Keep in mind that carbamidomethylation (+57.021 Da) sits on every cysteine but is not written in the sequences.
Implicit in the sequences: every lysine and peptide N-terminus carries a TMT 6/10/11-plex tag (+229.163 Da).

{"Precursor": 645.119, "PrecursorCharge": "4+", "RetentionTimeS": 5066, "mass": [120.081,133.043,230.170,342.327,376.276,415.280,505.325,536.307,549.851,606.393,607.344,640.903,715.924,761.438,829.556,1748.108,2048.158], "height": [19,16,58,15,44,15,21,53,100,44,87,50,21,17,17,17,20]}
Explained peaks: y1 (376.276) | y2 (536.307) | y3 (607.344) | b3 (829.556) | b3²⁺ (415.280) | b6²⁺ (549.851) | b7²⁺ (606.393) | b5-H2O²⁺ (505.325) | b8-H2O²⁺ (640.903) | C(cam) immonium (133.043) | tag ion (230.170)
Candidate: KLEPTALSCILNTAACK
Estimated confidence: 0.90
PTMs: only the fixed ones | Chemical formula: C104[13C]12H200N25[15N]3O32S2 | Monoisotopic mass: 2576.4639 Da | Bond coverage: 6 of 16 | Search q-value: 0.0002 | Protein: Peptidyl-prolyl cis-trans isomerase D (ppid, Q6IQL7) | Taxon: Danio rerio | Neutral mass: 2576.447 Da

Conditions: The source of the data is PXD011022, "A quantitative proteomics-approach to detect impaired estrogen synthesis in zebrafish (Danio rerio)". The sample comes from Danio rerio. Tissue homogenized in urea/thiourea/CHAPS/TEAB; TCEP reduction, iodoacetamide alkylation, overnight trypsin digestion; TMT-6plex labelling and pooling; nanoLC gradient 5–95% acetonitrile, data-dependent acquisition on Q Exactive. Recorded for this sample: material: testis; time: 21 days exposure. Proteins were subjected to digestion with trypsin. Which instrument? Q Exactive.